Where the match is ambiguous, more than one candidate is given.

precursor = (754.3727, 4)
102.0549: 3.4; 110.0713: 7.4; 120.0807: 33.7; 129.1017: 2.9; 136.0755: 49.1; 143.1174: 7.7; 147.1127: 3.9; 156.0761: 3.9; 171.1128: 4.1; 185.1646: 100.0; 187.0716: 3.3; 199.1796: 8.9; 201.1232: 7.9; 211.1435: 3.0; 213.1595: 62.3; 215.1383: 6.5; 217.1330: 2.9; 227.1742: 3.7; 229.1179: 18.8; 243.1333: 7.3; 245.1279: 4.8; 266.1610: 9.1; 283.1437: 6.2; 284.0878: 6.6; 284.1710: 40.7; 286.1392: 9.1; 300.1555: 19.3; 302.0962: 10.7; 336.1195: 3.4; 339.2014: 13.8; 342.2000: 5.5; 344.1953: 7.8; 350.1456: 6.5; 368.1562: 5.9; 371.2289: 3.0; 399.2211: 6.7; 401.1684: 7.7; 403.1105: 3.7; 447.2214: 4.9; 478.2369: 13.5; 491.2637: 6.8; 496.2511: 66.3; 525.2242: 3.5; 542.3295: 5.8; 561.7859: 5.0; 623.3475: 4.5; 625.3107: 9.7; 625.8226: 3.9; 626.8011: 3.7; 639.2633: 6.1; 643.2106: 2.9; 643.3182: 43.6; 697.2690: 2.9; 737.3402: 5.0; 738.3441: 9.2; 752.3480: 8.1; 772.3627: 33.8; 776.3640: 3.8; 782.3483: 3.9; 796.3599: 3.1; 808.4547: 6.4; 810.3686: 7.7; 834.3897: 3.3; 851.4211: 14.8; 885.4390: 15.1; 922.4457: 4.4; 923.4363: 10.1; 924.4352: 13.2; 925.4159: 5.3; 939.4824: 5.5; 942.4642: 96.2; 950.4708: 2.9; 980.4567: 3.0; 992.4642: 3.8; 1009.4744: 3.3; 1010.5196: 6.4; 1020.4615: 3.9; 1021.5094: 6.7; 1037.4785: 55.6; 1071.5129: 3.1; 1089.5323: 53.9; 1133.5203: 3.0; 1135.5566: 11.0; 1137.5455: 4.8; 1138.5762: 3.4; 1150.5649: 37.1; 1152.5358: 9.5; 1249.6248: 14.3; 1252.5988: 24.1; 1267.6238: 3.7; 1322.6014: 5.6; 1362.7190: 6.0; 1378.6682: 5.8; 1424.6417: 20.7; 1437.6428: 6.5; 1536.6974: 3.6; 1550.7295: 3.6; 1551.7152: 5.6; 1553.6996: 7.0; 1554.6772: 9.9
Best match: VLLDAVC(+57.02)NHLNLVEGDYFGLEFPDHK
How sure: 99%
Calculated monoisotopic mass: 3013.4644 Da | Matched intensity: 69% | Bonds covered: 14 of 25 | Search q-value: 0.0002 | Neutral mass: 3013.462 Da | Order not shown by the fragments: V1-L2, L3-N8, H9-N11, G15-D16, G19-L20, P23-D24
What each peak is:
- E immonium, 102.0549
- H immonium, 110.0713
- F immonium, 120.0807
- y1-H2O, 129.1017
- Y immonium, 136.0755
- int. AV-CO, 143.1174
- y1, 147.1127
- int. AV, 171.1128
- a2, 185.1646
- int. DA, 187.0716
- int. LL-CO, 199.1796
- int. LD-CO, 201.1232
- b2, 213.1595
- int. LE-CO, 215.1383
- int. FP-CO, 217.1330
- int. LL, 227.1742
- int. LD, 229.1179
- int. LE, 243.1333
- int. FP, 245.1279
- y2-H2O, 266.1610
- int. EGD-H2O, 284.0878
- y2, 284.1710
- int. DAV, 286.1392
- int. LDA, 300.1555
- int. EGD, 302.0962
- int. GDY, 336.1195
- int. LLD, 342.2000
- int. PDH, 350.1456
- int. LDAV, 399.2211
- int. VEGD, 401.1684
- int. FGLE, 447.2214
- y4-H2O, 478.2369
- y4, 496.2511
- int. C(+57.02)NHL, 525.2242
- y10^2, 626.8011
- y5, 643.3182
- y6, 772.3627
- b8, 885.4390
- y8, 942.4642
- y9-H2O, 1071.5129
- y9, 1089.5323
- b11, 1249.6248
- y10, 1252.5988
- b12, 1362.7190
- y12, 1424.6417
- y13, 1553.6996

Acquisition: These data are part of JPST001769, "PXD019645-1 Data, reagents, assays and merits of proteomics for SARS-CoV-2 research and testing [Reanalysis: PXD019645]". Proteins were proteolysed with trypsin. Run on Orbitrap Fusion Lumos.